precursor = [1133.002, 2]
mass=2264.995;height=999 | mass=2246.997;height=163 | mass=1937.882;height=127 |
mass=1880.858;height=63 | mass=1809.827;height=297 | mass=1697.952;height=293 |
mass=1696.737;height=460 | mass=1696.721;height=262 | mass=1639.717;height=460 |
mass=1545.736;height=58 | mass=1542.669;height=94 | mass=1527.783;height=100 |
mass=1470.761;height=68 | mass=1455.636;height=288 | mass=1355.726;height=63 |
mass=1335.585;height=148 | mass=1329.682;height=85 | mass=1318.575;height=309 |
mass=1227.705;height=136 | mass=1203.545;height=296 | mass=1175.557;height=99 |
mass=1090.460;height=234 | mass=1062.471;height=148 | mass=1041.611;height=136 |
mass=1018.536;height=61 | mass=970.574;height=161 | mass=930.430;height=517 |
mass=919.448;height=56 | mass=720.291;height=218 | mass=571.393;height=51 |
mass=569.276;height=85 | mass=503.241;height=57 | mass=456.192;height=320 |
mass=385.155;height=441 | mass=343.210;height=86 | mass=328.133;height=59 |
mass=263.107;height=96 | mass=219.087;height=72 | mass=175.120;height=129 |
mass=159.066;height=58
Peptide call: C[Pyro-carbamidomethyl]ALGALGPSHDLC[Carbamidomethyl]PIGC[Carbamidomethyl]C[Carbamidomethyl]PAR [70%]
Observed mass: 2263.989 Da
Peak assignments:
175.120 → y_1
328.133 → b_3
343.210 → y_3
385.155 → b_4
456.192 → b_5
503.241 → y_4
569.276 → b_6
720.291 → y_6
930.430 → y_8
1062.471 → b_11
1090.460 → y_9
1175.557 → b_12
1203.545 → y_10
1318.575 → y_11
1335.585 → b_13
1455.636 → y_12
1542.669 → y_13
1545.736 → b_15
1639.717 → y_14
1696.737 → y_15
1809.827 → y_16
1880.858 → y_17
1937.882 → y_18
2264.995 → prec

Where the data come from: Organism(s): Streptomyces rimosus subsp. rimosus. Conditions of this sample: material: cells. Proteolysis: trypsin. Instrument | Q Exactive HF. Processing: isotope clusters collapsed and converted to charge 1; other peaks left as measured.